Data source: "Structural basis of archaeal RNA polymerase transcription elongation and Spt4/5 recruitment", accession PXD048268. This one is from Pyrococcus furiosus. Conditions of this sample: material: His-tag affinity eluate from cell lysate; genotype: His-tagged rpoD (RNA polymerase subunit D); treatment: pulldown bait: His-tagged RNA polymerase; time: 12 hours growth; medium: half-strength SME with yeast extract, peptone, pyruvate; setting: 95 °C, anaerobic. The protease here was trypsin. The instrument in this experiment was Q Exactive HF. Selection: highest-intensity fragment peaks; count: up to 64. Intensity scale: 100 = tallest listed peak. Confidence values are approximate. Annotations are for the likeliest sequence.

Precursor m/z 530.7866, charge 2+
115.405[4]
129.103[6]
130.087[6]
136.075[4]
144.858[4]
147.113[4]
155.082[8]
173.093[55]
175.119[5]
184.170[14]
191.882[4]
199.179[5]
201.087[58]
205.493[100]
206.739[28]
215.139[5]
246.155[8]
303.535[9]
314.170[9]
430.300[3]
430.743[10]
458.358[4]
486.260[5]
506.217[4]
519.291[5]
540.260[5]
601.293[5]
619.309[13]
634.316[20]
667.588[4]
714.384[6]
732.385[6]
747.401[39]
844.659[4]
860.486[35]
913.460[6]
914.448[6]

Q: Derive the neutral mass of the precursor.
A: It comes to 1059.559 Da, via (m/z − 1.00728) × 2.

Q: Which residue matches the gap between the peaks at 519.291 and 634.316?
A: Difference 115.025, in line with aspartate (D) (residue mass 115.027).

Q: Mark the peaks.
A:
- y1 +K, 147.113
- y4 +RTD, 519.291
- y5 +D, 634.316
- y6 +L, 747.401
- y7 +L, 860.486
- y7²⁺, 430.743
- b2 +AE, 201.087
- b3 +L, 314.170
- b8, 914.448
- y1-H2O, 129.103
- y1-NH3, 130.087
- y8-H2O²⁺, 486.260
- a2, 173.093

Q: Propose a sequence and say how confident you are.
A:
1. AELLDRTDK | 99%